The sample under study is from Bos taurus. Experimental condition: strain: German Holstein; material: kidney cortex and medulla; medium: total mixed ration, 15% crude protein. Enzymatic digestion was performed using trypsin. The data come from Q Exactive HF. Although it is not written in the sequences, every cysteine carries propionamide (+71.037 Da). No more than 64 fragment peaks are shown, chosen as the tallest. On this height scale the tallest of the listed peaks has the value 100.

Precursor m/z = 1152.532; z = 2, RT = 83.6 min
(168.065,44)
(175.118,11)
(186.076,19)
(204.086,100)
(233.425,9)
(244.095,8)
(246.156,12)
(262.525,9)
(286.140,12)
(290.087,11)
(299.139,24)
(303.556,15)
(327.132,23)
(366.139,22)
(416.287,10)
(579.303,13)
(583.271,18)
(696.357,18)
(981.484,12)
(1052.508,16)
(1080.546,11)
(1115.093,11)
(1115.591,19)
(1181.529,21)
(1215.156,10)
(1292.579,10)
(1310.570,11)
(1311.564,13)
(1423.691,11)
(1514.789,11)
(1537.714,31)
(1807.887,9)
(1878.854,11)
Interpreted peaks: 175.118: y1, 246.156: y2, 579.303: y4, 1052.508: y8, 1181.529: y9, 1310.570: y10, 1423.691: y11, 1537.714: y12, 1878.854: y16, 327.132: b2, 1292.579: y10-H2O, 299.139: a2, 1311.564: y10 M+1
Peptide candidates: {"YYVAGNVNLEEMLNDFWAR": 0.90}
Mods: none
Formula: C105H150N26O31S
Explained intensity: 36%
Cleavages seen: 10 of 18
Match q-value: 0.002
Taxon: Bos taurus
Residues the ladder does not order: A4-V7, M12-D15, F16-W17